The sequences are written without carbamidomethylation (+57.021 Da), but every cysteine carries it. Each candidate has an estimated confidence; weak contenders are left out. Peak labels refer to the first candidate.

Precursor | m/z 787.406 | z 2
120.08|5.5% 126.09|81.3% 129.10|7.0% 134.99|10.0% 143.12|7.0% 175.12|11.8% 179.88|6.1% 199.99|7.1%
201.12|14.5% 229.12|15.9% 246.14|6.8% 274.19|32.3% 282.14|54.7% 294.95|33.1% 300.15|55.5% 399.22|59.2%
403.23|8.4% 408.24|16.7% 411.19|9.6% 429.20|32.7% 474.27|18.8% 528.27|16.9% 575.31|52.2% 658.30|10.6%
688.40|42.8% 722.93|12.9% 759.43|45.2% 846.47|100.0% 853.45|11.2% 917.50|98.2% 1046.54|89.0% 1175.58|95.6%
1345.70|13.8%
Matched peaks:
y1: 175.12
y2: 274.19
y3: 403.23
y4: 474.27
y5: 575.31
y6: 688.40
y7: 759.43
y8: 846.47
y9: 917.50
y10: 1046.54
y11: 1175.58
b3: 399.22
b4: 528.27
internal EV-CO: 201.12
internal EV: 229.12
internal AEV-H2O: 282.14
internal AEV: 300.15
Candidates, best first: {"[Acetyl]-VEKEEASALTAEVR": "85%", "VEK[Acetyl]EEASALTAEVR": "15%"}
These differ only in where the modification sits.
Molecular formula: C66H112N18O26
Calculated mass: 1572.7995 Da
Intensity explained: 75%
Bond coverage: 11 of 13
From protein: Zinc finger protein with KRAB and SCAN domains 4 (ZKSCAN4, Q969J2)
Protein positions: 27-40
Species: Homo sapiens
Stretches of unproven order: V1-K3

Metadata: Sample origin: Homo sapiens. The peptides come from proteins digested with trypsin. Note that fragmentation was by HCD.